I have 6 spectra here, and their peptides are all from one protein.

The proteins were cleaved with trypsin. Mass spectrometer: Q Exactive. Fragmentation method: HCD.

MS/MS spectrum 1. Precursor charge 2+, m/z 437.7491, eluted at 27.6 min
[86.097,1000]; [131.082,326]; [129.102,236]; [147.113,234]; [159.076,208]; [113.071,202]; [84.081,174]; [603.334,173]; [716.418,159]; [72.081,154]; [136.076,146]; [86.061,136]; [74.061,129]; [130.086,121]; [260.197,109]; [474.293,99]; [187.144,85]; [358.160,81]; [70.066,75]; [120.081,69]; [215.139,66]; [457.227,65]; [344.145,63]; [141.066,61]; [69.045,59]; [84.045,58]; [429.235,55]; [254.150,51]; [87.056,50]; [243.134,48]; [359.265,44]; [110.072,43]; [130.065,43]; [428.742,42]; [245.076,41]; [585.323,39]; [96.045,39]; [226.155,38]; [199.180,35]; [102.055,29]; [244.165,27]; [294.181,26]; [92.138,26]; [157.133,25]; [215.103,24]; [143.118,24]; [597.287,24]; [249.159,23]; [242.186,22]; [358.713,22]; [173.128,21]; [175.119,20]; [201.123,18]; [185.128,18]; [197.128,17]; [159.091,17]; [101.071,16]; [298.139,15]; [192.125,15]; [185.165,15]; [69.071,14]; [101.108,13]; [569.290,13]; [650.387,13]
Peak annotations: 147.11 is y1 | 260.20 is y2 | 359.27 is y3 | 474.29 is y4 | 603.33 is y5 | 716.42 is y6 | 358.71 is y6++ | 159.08 is b2 | 129.10 is y1-H2O | 130.09 is y1-NH3 | 242.19 is y2-H2O | 585.32 is y5-H2O | 141.07 is b2-H2O | 254.15 is b3-H2O | 597.29 is b6-H2O | 131.08 is a2 | 244.17 is a3 | 428.74 is prec-H2O++ | 429.24 is prec-NH3++ | 187.14 is int TL-CO | 197.13 is int TL-H2O | 215.10 is int DV | 215.14 is int TL | 243.13 is int LE | 245.08 is int ED | 344.15 is int EDV | 358.16 is int LED | 457.23 is int LEDV | 72.08 is immonium V | 74.06 is immonium T | 84.05 is immonium E-H2O | 84.08 is immonium K-NH3 | 86.10 is immonium L/I | 101.11 is immonium K | 102.06 is immonium E
Suggested sequence: GTLEDVIK
Match probability: 99%

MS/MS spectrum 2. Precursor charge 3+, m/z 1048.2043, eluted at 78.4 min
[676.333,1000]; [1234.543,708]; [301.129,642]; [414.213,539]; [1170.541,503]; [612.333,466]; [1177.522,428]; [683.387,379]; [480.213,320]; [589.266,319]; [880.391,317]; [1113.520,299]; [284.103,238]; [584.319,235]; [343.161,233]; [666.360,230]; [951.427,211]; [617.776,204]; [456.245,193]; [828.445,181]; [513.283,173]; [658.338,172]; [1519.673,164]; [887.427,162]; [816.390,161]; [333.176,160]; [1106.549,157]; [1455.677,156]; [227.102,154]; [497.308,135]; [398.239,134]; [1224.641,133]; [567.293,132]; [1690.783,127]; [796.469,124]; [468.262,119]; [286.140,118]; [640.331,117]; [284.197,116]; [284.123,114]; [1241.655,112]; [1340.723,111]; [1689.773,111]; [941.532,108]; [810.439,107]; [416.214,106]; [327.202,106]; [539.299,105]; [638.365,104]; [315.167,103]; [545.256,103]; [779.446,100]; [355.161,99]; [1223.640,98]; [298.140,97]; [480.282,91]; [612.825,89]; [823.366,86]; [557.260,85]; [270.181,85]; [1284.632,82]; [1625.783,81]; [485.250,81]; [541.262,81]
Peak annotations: 333.18 is y3 | 480.21 is y4 | 676.33 is y6 | 823.37 is y7 | 880.39 is y8 | 951.43 is y9 | 1177.52 is y11 | 589.27 is y11++ | 1234.54 is y12 | 617.78 is y12++ | 1519.67 is y15 | 1689.77 is y17 | 301.13 is b2 | 414.21 is b3 | 513.28 is b4 | 584.32 is b5 | 683.39 is b6 | 796.47 is b7 | 1241.66 is b12 | 1340.72 is b13 | 315.17 is y3-H2O | 416.21 is y4-CH4SO | 612.33 is y6-CH4SO | 816.39 is y8-CH4SO | 887.43 is y9-CH4SO | 1113.52 is y11-CH4SO | 1170.54 is y12-CH4SO | 1455.68 is y15-CH4SO | 1625.78 is y17-CH4SO | 284.10 is b2-NH3 | 567.29 is b5-NH3 | 666.36 is b6-NH3 | 779.45 is b7-NH3 | 1223.64 is b12-H2O | 227.10 is int PE | 270.18 is int VAV | 284.12 is int GPE | 284.20 is int LVA | 286.14 is int LGD | 298.14 is int PEA | 327.20 is int NLV | 343.16 is int GLGD | 355.16 is int GPEA | 398.24 is int NLVA | 1224.64 is b12-H2O 13C | 1690.78 is y17 13C
Suggested sequence: WNLVAVITDGTAVLGLGDIGPEAGM(ox)PVM(ox)EGK
Match probability: 99%

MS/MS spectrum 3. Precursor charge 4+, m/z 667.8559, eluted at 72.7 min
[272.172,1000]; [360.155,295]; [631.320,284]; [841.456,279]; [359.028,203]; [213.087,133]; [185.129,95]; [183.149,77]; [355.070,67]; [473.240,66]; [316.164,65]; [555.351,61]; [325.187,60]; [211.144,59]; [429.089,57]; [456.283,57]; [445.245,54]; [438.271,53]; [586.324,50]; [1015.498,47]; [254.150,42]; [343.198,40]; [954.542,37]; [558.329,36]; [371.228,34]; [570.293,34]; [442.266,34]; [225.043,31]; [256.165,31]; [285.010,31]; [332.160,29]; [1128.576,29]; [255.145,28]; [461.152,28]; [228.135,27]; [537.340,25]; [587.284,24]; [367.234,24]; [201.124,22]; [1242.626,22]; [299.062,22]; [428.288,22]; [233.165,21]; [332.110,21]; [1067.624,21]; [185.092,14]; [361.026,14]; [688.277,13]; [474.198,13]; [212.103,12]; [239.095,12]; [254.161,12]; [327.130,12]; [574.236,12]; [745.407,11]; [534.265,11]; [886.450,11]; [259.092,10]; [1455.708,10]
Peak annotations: 272.17 is y2 | 534.27 is y4 | 631.32 is y5 | 316.16 is y5++ | 841.46 is y7 | 954.54 is y8 | 1067.62 is y9 | 185.13 is b2 | 256.17 is b3 | 343.20 is b4 | 456.28 is b5 | 555.35 is b6 | 886.45 is b9 | 1015.50 is b10 | 1128.58 is b11 | 1242.63 is b12 | 254.16 is y2-H2O | 255.15 is y2-NH3 | 325.19 is b4-H2O | 438.27 is b5-H2O | 537.34 is b6-H2O | 428.29 is a5 | 183.15 is int LP-CO | 185.09 is int PD-CO | 201.12 is int SL | 211.14 is int LP | 212.10 is int NP | 213.09 is int PD | 228.14 is int LN | 259.09 is int EE | 327.13 is int NPD | 332.11 is int SDE | 360.16 is int PDF | 371.23 is int ASLV | 461.15 is int SDEE | 473.24 is int PDFI | 474.20 is int NPDF | 570.29 is int PLPFD | 586.32 is int PDFIL
Suggested sequence: AIASLVSDEELNPDFILPLPFDPR
Match probability: 99%

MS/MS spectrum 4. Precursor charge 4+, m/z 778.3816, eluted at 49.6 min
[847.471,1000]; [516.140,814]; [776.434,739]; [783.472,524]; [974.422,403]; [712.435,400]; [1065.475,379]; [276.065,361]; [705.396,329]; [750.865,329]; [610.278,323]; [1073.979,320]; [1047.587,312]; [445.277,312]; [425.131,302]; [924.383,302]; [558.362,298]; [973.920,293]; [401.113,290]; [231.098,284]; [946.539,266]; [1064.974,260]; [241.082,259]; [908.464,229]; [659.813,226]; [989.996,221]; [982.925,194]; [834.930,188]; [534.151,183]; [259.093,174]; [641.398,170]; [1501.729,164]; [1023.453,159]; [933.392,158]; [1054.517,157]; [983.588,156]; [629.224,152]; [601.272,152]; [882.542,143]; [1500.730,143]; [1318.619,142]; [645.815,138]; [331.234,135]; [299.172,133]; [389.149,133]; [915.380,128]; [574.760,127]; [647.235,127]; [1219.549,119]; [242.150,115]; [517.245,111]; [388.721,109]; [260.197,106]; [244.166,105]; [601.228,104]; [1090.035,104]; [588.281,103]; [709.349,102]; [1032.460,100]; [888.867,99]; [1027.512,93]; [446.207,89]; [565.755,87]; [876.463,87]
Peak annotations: 260.20 is y2 | 331.23 is y3 | 445.28 is y4 | 558.36 is y5 | 705.40 is y6 | 776.43 is y7 | 388.72 is y7++ | 847.47 is y8 | 946.54 is y9 | 1047.59 is y10 | 259.09 is b2 | 534.15 is b4 | 647.24 is b5 | 933.39 is b16++ | 982.93 is b17++ | 1032.46 is b18++ | 641.40 is y6-CH4SO | 712.44 is y7-CH4SO | 783.47 is y8-CH4SO | 882.54 is y9-CH4SO | 983.59 is y10-CH4SO | 241.08 is b2-H2O | 401.11 is b3-H2O | 516.14 is b4-H2O | 629.22 is b5-H2O | 888.87 is b15-H2O++ | 924.38 is b16-H2O++ | 973.92 is b17-H2O++ | 1023.45 is b18-H2O++ | 1073.98 is b19-H2O++ | 231.10 is a2 | 242.15 is int VAA | 276.07 is int C(cam)D | 299.17 is int INA | 389.15 is int C(cam)DI | 446.21 is int AM(ox)IN | 974.42 is b17-H2O++ 13C
Suggested sequence: EEC(cam)DIPIFHDDQHGTAVVTVAAM(ox)INALK
Match probability: 99%

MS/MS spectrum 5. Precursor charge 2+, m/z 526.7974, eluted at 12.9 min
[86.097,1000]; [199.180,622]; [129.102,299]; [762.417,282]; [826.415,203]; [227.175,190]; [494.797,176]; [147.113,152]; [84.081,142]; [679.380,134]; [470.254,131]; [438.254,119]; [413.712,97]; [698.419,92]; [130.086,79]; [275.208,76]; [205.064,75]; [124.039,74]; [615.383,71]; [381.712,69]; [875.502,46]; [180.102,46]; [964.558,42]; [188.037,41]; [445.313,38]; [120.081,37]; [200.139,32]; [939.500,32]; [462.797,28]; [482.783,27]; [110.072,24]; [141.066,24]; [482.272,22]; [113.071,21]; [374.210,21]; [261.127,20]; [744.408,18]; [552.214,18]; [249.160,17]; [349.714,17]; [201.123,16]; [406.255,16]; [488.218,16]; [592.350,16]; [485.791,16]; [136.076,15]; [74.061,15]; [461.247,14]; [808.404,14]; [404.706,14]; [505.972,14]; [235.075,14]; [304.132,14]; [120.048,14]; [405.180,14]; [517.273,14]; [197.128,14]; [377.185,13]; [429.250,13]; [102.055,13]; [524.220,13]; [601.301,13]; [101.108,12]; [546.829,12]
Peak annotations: 147.11 is y1 | 275.21 is y2 | 445.31 is y4 | 592.35 is y5 | 679.38 is y6 | 826.42 is y7 | 413.71 is y7++ | 939.50 is y8 | 470.25 is y8++ | 227.18 is b2 | 374.21 is b3 | 461.25 is b4 | 129.10 is y1-H2O | 130.09 is y1-NH3 | 615.38 is y6-CH4SO | 762.42 is y7-CH4SO | 808.40 is y7-H2O | 381.71 is y7-CH4SO++ | 404.71 is y7-H2O++ | 875.50 is y8-CH4SO | 438.25 is y8-CH4SO++ | 601.30 is b6-CH4SO | 199.18 is a2 | 494.80 is prec-CH4SO++ | 205.06 is int M(ox)G | 235.08 is int M(ox)S | 261.13 is int LM(ox) | 405.18 is int SM(ox)GL | 84.08 is immonium K-NH3 | 86.10 is immonium L/I | 101.11 is immonium K
Suggested sequence: LLM(ox)SM(ox)GLKK
Match probability: 99%

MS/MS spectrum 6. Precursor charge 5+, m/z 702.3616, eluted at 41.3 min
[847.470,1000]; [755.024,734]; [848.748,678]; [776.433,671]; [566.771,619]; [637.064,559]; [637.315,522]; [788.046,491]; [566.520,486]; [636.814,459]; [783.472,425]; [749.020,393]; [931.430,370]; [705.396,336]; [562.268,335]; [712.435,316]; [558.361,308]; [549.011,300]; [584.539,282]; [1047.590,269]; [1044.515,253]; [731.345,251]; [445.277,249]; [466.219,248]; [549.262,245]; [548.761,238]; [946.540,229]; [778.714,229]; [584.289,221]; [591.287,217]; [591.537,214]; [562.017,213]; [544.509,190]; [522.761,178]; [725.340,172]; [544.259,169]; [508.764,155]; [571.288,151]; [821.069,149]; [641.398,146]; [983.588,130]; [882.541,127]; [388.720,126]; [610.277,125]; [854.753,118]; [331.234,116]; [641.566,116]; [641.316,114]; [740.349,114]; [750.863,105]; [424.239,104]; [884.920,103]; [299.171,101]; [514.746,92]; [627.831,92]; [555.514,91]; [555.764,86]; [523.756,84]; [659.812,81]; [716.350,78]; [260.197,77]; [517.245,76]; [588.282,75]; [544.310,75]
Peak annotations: 260.20 is y2 | 331.23 is y3 | 445.28 is y4 | 558.36 is y5 | 705.40 is y6 | 776.43 is y7 | 388.72 is y7++ | 847.47 is y8 | 424.24 is y8++ | 946.54 is y9 | 1047.59 is y10 | 931.43 is b7 | 466.22 is b7++ | 1044.52 is b8 | 522.76 is b8++ | 571.29 is b9++ | 627.83 is b10++ | 884.92 is b14++ | 731.35 is b18+++ | 755.02 is b19+++ | 788.05 is b20+++ | 821.07 is b21+++ | 854.75 is b22+++ | 641.40 is y6-CH4SO | 712.44 is y7-CH4SO | 783.47 is y8-CH4SO | 882.54 is y9-CH4SO | 983.59 is y10-CH4SO | 299.17 is int INA
Suggested sequence: RLKEEC(cam)DIPIFHDDQHGTAVVTVAAM(ox)INALK
Match probability: 99%

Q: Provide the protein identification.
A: Malic protein NAD-binding protein (Cthe_0344, A3DCA3, Acetivibrio thermocellus).

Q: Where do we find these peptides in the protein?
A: WNLVAVITDGTAVLGLGDIGPEAGMPVMEGK (61-91), RLKEECDIPIFHDDQHGTAVVTVAAMINALK (146-176), EECDIPIFHDDQHGTAVVTVAAMINALK (149-176), LLMSMGLKK (202-210), GTLEDVIK (245-252), AIASLVSDEELNPDFILPLPFDPR (346-369).

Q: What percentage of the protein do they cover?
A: 26%, that is 103 of 390 residues.